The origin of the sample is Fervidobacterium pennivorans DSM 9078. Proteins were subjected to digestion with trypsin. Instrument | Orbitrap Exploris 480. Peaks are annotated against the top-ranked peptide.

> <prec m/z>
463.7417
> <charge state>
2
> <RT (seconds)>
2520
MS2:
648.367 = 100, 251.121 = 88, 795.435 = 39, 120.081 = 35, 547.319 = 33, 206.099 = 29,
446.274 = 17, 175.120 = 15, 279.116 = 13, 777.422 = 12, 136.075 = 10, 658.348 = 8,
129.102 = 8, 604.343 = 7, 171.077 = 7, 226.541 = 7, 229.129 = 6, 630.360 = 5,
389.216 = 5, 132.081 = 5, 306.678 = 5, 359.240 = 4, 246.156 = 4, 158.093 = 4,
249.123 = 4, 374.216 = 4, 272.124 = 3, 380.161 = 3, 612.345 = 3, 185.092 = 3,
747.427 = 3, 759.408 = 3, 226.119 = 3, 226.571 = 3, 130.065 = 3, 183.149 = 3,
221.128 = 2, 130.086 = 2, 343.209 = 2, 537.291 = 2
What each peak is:
120.08,immonium F
158.09,y1-NH3
175.12,y1
221.13,FT-CO internal
229.13,y2-NH3
246.16,y2
249.12,FT internal
251.12,a2
279.12,b2
359.24,y3
380.16,b3
389.22,y7-H2O^2
446.27,y4
547.32,y5
630.36,y6-H2O
648.37,y6
777.42,y7-H2O
795.44,y7
Matches:
* MFTTSIAR (99%)
Mods: none
Elemental formula: C40H67N11O12S
Bonds covered: 7 of 7
Precursor neutral mass: 925.469 Da